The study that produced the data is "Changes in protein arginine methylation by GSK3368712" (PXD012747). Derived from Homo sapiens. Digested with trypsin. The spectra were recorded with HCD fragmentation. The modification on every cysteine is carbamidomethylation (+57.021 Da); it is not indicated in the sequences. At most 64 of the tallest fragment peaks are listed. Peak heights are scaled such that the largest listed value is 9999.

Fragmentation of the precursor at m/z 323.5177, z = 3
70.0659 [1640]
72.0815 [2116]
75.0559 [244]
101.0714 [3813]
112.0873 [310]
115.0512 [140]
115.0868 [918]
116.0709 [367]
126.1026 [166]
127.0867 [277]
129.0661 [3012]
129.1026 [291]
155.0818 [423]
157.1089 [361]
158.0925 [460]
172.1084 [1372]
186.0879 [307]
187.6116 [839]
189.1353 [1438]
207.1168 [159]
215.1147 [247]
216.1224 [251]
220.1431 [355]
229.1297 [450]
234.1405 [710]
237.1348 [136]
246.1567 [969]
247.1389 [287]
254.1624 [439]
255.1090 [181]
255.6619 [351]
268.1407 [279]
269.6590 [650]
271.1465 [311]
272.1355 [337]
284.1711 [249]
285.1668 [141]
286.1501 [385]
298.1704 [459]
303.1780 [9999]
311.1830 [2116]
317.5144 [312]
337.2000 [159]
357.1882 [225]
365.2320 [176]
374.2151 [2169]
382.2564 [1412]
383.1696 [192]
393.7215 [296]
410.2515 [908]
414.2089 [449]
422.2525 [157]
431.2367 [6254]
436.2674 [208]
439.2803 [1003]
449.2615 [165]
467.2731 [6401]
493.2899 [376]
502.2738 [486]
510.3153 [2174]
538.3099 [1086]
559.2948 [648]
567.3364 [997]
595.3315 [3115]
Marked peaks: 189.1353: y1, 246.1567: y2, 303.1780: y3, 374.2151: y4, 187.6116: y4 2+, 431.2367: y5, 216.1224: y5 2+, 502.2738: y6, 559.2948: y7, 254.1624: b2, 311.1830: b3, 410.2515: b4, 467.2731: b5, 234.1405: b5 2+, 538.3099: b6, 269.6590: b6 2+, 595.3315: b7, 298.1704: b7 2+, 172.1084: y1-NH3, 229.1297: y2-NH3, 285.1668: y3-H2O, 286.1501: y3-NH3, 357.1882: y4-NH3, 414.2089: y5-NH3, 237.1348: b2-NH3, 449.2615: b5-H2O, 382.2564: a4, 439.2803: a5, 510.3153: a6, 567.3364: a7, 317.5144: p-H2O 3+, 101.0714: int GA-CO, 115.0512: int GG, 127.0867: int PG-CO, 129.0661: int GA, 155.0818: int PG, 186.0879: int GAG, 70.0659: immonium P, 72.0815: immonium V, 112.0873: immonium R-NH3
Matches: {"RPGVGAGAGGR[+14.0157]": "high, 99%"}
Chemical formula: C39H69N17O12
Matched intensity: 89%
Protein: Transmembrane protein 214 (TMEM214, Q6NUQ4)
Taxon: Homo sapiens
Order taken from the database: R1-P2